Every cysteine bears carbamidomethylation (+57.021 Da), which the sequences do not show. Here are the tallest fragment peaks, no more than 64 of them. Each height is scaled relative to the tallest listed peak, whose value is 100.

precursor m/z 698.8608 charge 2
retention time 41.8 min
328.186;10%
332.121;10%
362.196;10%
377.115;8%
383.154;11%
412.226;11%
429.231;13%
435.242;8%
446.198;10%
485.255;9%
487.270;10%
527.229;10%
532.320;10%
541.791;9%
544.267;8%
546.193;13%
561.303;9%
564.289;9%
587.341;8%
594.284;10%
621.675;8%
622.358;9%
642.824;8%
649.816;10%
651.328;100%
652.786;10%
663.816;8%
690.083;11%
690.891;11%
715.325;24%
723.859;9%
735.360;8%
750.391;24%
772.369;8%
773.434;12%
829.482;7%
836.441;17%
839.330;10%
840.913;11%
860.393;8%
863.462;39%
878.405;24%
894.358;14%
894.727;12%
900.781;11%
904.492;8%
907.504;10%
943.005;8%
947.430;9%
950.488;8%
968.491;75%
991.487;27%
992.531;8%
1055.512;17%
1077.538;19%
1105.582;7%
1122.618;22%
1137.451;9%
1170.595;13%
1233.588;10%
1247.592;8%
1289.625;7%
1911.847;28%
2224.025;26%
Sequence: EVSIPVLIM(+15.99)HEN 90%
Molecular formula: C61H101N15O20S | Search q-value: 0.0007 | Protein: Nucleotide-binding universal stress protein, UspA family (SAMN05444388_12132, A0A1M5VZE2) | Species: Flavobacterium johnsoniae | Measured neutral mass: 1395.707 Da
Ion assignments: 429.23: b(4) | 546.19: y(4) | 772.37: y(6) | 904.49: y(8)-CH4SO | 950.49: y(8)-H2O | 968.49: y(8)

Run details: Organism(s): Flavobacterium johnsoniae. Protease: trypsin. Instrument used: timsTOF Pro.